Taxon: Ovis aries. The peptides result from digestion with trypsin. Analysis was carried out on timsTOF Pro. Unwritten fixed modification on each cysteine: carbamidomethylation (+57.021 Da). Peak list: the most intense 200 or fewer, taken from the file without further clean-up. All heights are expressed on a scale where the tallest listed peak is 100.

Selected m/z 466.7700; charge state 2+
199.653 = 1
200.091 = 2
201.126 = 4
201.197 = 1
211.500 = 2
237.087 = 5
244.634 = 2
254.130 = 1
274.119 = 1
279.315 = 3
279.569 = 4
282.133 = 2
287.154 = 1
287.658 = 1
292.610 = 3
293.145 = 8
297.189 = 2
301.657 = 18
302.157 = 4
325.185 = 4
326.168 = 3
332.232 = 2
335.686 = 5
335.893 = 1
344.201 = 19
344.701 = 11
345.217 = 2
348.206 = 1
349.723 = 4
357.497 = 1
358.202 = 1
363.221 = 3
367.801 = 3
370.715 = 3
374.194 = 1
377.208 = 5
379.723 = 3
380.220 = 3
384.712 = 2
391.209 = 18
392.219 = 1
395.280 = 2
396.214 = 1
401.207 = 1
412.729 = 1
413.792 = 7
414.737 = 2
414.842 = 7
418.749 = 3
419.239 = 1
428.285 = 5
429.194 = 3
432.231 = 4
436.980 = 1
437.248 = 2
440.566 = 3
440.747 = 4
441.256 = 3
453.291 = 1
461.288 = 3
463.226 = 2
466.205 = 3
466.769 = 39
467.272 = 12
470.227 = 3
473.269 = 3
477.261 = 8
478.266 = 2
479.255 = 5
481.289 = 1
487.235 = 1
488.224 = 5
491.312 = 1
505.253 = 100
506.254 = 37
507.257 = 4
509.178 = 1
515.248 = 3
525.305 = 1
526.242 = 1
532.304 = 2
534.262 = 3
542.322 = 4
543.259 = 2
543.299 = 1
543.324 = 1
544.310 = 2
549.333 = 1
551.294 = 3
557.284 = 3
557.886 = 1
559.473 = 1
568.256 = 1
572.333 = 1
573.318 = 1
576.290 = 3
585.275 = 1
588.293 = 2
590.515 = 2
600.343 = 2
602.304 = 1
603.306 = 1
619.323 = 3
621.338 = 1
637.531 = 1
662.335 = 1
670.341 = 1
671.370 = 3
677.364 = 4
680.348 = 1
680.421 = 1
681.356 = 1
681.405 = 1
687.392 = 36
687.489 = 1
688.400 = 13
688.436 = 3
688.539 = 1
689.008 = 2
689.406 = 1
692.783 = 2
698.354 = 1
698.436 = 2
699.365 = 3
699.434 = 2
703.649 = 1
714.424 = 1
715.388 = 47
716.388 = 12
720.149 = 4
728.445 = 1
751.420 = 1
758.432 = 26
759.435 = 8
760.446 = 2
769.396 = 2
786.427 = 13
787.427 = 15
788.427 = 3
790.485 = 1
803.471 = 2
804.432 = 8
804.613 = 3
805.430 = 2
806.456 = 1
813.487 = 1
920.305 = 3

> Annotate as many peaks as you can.
y(4)+ at 428.29; y(5)+ at 542.32; y(6)+ at 698.44; y(6)++ at 349.72; b(3)+ at 391.21; b(4)+ at 505.25; b(5)+ at 602.30; b(5)++ at 301.66; b(6)+ at 715.39; b(6)++ at 358.20; b(7)+ at 786.43; y(2)-NH3+ at 201.13; y(5)-NH3+ at 525.31; y(6)-NH3+ at 681.41; y(7)-NH3++ at 414.74; b(4)-H2O+ at 487.24; b(4)-NH3+ at 488.22; b(5)-NH3+ at 585.28; b(5)-NH3++ at 293.15; b(6)-NH3+ at 698.35; b(7)-NH3+ at 769.40; b(7)-H2O++ at 384.71; a(3)+ at 363.22; a(4)+ at 477.26; a(6)+ at 687.39; a(7)+ at 758.43; p++ at 466.77; int. NPL at 325.19; int. RNPL at 481.29; b(5)++ isotope at 302.16; p++ isotope at 467.27; a(4)+ isotope at 478.27; b(4)+ isotope at 506.25; b(4)+ 2nd isotope at 507.26; y(5)+ isotope at 543.32; b(5)+ isotope at 603.31; a(6)+ isotope at 688.40; b(6)+ isotope at 716.39; a(7)+ isotope at 759.44

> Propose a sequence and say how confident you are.
SFRNPLAK - 99%

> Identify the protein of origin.
phosphopyruvate hydratase (JEQ12_003735, A0A836A8M8), residues 444 to 451; number of other genes with the same peptide: 1.

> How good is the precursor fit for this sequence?
Since the calculated m/z is 466.7693, the error works out to +1.6 ppm.